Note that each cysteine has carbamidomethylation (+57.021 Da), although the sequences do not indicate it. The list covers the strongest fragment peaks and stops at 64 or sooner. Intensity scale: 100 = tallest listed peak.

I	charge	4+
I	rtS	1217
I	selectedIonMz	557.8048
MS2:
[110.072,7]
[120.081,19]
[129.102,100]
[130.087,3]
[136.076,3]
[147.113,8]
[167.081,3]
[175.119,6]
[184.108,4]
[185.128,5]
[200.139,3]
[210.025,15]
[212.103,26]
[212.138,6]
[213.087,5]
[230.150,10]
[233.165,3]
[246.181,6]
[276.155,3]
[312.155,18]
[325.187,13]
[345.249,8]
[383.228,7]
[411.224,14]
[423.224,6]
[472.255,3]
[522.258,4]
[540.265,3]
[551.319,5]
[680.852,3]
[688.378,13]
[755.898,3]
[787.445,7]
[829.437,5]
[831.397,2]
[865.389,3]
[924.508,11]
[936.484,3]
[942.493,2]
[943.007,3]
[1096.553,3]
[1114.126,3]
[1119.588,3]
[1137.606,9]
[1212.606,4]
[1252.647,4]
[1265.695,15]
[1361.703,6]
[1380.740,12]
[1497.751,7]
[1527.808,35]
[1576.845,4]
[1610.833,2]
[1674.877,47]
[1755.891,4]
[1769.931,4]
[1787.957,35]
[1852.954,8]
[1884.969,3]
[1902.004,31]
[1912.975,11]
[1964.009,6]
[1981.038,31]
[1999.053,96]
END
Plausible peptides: {"TKPNLFFDKNVHVHKFEK": "99%"}
PTMs: none
Molecular formula: C105H158N28O26
Calculated mass: 2227.1902 Da
Intensity explained: 73%
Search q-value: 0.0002
From protein: WH2 motif domain containing protein (ACA1_127630, L8GE17)
Organism: Acanthamoeba castellanii
Measured neutral mass: 2227.190 Da
Residues whose order the peaks leave open: T1-K2, D8-K9, N10-V11
Marked peaks: [(129.102, "y1-H2O"), (1999.053, "y16"), (1674.877, "y13"), (1527.808, "y12"), (1787.957, "y14"), (1981.038, "y16-H2O"), (1902.004, "y15"), (212.103, "internal PN"), (120.081, "F immonium"), (688.378, "y5"), (325.187, "internal PNL"), (1380.740, "y11"), (924.508, "y7"), (230.150, "b2"), (1137.606, "y9"), (147.113, "y1"), (787.445, "y6"), (110.072, "H immonium"), (423.224, "y3"), (212.138, "b2-H2O"), (551.319, "y4"), (184.108, "internal PN-CO"), (276.155, "y2"), (755.898, "y12-NH3(2+)"), (1884.969, "y15-NH3"), (472.255, "internal PNLF"), (130.087, "y1-NH3"), (942.493, "y15-H2O(2+)")]

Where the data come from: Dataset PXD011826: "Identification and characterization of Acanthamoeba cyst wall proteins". The material is from Acanthamoeba castellanii str. Neff. Recorded for this sample: strain: Neff; material: purified mature cyst walls. Proteolysis: trypsin.